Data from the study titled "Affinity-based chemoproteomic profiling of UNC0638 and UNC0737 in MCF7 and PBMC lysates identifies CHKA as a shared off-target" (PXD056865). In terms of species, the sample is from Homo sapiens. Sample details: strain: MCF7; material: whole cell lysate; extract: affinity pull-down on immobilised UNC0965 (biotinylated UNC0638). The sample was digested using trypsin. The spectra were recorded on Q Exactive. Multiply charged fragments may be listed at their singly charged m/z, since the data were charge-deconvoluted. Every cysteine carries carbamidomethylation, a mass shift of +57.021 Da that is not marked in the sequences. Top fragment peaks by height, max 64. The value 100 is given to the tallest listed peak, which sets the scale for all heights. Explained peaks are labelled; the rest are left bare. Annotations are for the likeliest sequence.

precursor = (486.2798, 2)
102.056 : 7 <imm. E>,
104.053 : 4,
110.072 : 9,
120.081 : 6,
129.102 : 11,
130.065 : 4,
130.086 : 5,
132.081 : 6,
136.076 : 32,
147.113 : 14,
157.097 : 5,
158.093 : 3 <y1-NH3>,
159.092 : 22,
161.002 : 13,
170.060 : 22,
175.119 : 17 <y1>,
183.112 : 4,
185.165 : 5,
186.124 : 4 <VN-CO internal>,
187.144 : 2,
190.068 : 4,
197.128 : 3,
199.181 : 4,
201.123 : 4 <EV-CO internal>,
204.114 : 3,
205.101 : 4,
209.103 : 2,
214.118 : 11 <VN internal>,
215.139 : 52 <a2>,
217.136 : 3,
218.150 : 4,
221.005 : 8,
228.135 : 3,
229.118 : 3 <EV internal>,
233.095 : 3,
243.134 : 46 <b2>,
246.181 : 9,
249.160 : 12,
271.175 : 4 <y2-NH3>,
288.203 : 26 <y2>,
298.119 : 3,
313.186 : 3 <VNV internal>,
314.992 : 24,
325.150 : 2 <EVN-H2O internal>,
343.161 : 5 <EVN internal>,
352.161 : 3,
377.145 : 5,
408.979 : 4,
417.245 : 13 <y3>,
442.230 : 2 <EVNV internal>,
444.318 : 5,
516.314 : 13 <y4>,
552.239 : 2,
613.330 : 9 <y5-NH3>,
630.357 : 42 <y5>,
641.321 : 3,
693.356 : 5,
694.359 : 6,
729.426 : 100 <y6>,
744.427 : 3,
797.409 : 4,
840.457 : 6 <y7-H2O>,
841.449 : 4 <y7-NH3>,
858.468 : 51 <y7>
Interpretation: IEVNVELR 99%
Bonds covered: 7 of 7
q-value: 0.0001
Species: Homo sapiens
Residues the ladder does not order: none